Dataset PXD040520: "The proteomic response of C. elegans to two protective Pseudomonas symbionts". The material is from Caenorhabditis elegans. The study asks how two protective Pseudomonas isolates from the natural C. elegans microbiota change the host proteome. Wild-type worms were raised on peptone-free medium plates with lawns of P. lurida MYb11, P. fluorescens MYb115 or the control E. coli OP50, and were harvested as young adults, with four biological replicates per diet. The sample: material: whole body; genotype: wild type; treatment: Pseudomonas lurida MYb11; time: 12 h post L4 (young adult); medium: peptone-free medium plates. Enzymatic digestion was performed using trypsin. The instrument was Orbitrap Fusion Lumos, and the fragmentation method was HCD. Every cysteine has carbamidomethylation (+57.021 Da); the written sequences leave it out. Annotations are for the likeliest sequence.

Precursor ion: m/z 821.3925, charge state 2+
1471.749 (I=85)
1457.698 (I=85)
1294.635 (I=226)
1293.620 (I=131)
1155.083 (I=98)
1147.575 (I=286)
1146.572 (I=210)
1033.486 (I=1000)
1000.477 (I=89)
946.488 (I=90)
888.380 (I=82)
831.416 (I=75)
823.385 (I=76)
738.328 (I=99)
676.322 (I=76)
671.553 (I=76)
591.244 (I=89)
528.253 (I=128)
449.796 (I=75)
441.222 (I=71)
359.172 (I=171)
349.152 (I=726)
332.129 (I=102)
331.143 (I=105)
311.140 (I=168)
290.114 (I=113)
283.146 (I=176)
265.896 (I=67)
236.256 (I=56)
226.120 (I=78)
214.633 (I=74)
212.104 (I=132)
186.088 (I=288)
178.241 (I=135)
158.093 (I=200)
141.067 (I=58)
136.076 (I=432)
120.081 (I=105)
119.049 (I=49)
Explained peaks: 441.22 = y3, 528.25 = y4, 1033.49 = y8, 1146.57 = y9, 186.09 = b2, 349.15 = b3, 331.14 = b3-18, 332.13 = b3-17, 158.09 = a2, 212.10 = internal PN, 283.15 = internal YF-28, 311.14 = internal YF, 359.17 = internal PNF, 120.08 = F immonium, 136.08 = Y immonium, 1147.58 = y9 iso1
Peptide: NAYFLPNFFSYMK - confident
Modifications: none; Molecular formula: C81H108N16O19S; Monoisotopic mass: 1640.7697 Da; Precursor error: +0.4 ppm; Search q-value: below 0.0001; Protein: Mitochondrial carrier (mtch-1, H2KYJ5); Protein's organism: Caenorhabditis elegans; Residues whose order the peaks leave open: N1-A2, P6-F9, Y11-K13